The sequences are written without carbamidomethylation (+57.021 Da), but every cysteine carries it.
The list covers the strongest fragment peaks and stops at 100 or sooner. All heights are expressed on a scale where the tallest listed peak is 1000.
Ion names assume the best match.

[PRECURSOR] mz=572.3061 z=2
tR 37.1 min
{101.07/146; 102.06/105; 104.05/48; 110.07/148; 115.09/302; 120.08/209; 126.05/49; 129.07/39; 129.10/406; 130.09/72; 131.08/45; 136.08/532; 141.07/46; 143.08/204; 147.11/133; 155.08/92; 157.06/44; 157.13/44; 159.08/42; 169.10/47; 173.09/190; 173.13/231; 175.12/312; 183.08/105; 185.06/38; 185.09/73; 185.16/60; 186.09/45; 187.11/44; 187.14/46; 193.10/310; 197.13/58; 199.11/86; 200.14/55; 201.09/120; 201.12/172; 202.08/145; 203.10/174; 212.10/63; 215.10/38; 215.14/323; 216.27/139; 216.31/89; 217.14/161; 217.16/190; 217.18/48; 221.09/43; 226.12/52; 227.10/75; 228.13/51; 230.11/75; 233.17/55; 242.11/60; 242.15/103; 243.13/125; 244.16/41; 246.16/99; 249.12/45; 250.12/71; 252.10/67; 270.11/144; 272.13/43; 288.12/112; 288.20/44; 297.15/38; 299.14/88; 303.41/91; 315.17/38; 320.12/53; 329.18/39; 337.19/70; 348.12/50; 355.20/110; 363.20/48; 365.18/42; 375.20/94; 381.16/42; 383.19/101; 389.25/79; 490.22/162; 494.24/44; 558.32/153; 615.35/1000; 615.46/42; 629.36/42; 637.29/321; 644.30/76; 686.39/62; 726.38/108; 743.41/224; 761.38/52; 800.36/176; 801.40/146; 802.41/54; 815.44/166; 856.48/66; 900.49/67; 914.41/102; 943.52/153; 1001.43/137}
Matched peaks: 175.12 y1 +R, 288.20 y2 +L, 389.25 y3 +T, 615.35 y5 +PE, 743.41 y6 +Q, 943.52 y8 +SL, 201.09 b2 +EA, 288.12 b3 +S, 726.38 y6-NH3, 363.20 y6-H2O++, 183.08 b2-H2O, 270.11 b3-H2O, 383.19 b4-H2O, 102.06 a1, 173.09 a2, 329.18 internal-SLQ, 101.07 Imm-Q
Candidates, best first: {"EASLQPETLR": "secure"}
PTMs: none
Elemental formula: C48H82N14O18
Precursor mass error: +3.9 ppm
Matched intensity: 26%
Backbone bonds with an ion: 7 of 9
Measured neutral mass: 1142.598 Da
Peptide ends: one end was not made by the enzyme
Order not fixed by the main ion series: E1-A2, P6-E7

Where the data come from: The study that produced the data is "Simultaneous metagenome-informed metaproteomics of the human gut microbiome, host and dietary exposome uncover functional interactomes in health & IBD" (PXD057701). The study's record names Homo sapiens and Mus musculus. Cleavage enzyme: trypsin. The spectra were recorded with HCD fragmentation.